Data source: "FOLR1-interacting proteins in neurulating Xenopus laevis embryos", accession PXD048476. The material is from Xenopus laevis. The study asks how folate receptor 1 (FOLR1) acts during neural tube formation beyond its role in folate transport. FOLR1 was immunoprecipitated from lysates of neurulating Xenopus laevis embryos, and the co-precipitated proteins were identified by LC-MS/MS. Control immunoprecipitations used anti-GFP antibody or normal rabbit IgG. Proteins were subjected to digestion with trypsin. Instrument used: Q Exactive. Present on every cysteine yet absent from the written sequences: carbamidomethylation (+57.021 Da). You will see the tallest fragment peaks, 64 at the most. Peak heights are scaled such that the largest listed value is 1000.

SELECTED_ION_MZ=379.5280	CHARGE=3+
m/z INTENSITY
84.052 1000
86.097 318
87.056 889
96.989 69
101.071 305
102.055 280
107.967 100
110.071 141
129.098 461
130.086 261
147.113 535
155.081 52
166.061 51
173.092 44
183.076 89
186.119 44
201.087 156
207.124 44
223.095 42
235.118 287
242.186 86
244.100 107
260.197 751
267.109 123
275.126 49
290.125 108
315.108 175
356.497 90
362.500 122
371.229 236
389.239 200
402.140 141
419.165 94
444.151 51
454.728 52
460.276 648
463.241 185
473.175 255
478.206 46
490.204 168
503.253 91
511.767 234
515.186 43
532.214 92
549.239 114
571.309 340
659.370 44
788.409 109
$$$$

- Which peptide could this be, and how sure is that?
  NPHEAQAELK 99%

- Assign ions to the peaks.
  [(147.113, "y(1)"), (260.197, "y(2)"), (389.239, "y(3)"), (460.276, "y(4)"), (659.370, "y(6)"), (788.409, "y(7)"), (463.241, "y(8)++"), (511.767, "y(9)++"), (478.206, "b(4)"), (549.239, "b(5)"), (275.126, "b(5)++"), (130.086, "y(1)-NH3"), (242.186, "y(2)-H2O"), (371.229, "y(3)-H2O"), (186.119, "y(3)-H2O++"), (571.309, "y(5)-NH3"), (454.728, "y(8)-NH3++"), (503.253, "y(9)-NH3++"), (532.214, "b(5)-NH3"), (87.056, "a(1)"), (173.092, "internal EA-CO"), (183.076, "internal EA-H2O"), (201.087, "internal EA"), (207.124, "internal PH-CO"), (235.118, "internal PH"), (267.109, "internal HE"), (86.097, "imm. L/I"), (101.071, "imm. Q"), (102.055, "imm. E"), (110.071, "imm. H")]

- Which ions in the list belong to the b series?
  b4 and b5.

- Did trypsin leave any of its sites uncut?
  Zero.

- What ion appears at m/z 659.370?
  That's y(6) at m/z 659.370, in other words the last 6 residues (AQAELK), charge 1+.